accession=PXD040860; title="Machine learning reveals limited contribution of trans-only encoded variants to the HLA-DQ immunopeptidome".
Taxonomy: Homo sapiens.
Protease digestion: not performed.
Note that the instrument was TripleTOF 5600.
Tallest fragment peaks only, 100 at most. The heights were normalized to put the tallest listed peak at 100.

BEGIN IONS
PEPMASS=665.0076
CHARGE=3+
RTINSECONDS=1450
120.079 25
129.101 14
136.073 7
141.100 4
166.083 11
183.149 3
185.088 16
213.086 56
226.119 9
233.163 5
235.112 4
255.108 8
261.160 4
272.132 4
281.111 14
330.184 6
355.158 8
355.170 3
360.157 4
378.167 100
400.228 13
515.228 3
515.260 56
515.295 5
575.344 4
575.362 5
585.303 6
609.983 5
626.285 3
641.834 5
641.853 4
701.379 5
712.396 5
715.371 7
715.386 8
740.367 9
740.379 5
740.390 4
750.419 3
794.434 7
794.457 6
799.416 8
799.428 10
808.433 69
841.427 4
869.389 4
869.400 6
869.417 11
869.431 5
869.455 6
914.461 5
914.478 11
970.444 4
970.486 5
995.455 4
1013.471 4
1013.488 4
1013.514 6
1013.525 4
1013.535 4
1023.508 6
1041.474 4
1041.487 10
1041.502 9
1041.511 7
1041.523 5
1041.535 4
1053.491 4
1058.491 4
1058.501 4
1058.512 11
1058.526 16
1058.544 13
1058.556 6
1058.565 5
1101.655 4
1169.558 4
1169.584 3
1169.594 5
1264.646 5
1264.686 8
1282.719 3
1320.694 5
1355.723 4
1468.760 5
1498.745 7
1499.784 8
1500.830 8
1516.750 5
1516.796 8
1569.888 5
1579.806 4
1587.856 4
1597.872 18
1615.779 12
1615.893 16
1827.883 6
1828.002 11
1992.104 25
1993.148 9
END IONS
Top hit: DRKDPQETAKLFSVPDF
Reliability: 0.99
Formula: C89H137N23O29; Calculated monoisotopic mass: 1991.9953 Da; Protein match: Major vault protein (MVP, Q14764); Organism: Homo sapiens; Neutral mass: 1992.001 Da; Order taken from the database: D1-R2, P5-Q6
Peaks accounted for: immonium F = 120.08, y1 = 166.08, internal DP-CO = 185.09, internal DP = 213.09, internal PQ = 226.12, internal LF-CO = 233.16, internal FS = 235.11, b2-NH3 = 255.11, internal LF = 261.16, b2 = 272.13, y2 = 281.11, internal PQE = 355.16, y3-H2O = 360.16, y3 = 378.17, b3 = 400.23, b4 = 515.26, b10²⁺ = 585.30, b11²⁺ = 641.83, b12²⁺ = 715.37, b6 = 740.37, b14-H2O²⁺ = 799.42, b14²⁺ = 808.43, a7 = 841.43, b7 = 869.42, b16²⁺ = 914.46, b8 = 970.44, a9 = 1013.51, b9-H2O = 1023.51, b9 = 1041.50, b10 = 1169.59, b11-H2O = 1264.65, b11 = 1282.72, b13-H2O = 1498.75, b13-NH3 = 1499.78, b13 = 1516.80, a14 = 1587.86, b14-H2O = 1597.87, b14 = 1615.89, b16 = 1827.88